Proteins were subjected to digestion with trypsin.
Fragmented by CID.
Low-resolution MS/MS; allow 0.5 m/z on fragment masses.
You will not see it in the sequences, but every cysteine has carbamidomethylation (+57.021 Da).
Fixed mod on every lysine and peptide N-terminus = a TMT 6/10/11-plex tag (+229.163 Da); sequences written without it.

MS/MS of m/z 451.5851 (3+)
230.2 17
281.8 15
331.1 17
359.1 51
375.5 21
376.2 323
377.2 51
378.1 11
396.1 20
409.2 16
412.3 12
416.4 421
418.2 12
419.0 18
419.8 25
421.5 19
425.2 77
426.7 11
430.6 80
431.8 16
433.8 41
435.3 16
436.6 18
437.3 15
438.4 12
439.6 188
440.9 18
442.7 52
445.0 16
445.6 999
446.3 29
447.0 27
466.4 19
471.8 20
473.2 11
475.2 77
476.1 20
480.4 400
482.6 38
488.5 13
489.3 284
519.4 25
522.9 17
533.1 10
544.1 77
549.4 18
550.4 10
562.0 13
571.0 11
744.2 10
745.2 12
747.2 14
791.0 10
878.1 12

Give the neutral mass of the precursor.
Applying (m/z − 1.00728) × 3 yields 1351.733 Da.

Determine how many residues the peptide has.
It contains 9 residues.

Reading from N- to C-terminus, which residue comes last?
K (lysine).

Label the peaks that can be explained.
y1 (376.2), y1 13C (377.2), b6^2 (396.1), b7-H2O^2 (430.6), b7^2 (439.6), p-H2O^3 (445.6), b8-H2O^2 (480.4), b8^2 (489.3)

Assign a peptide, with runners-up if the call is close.
SSESGNSVK, strong, 90%

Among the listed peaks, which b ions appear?
b6, b7 and b8.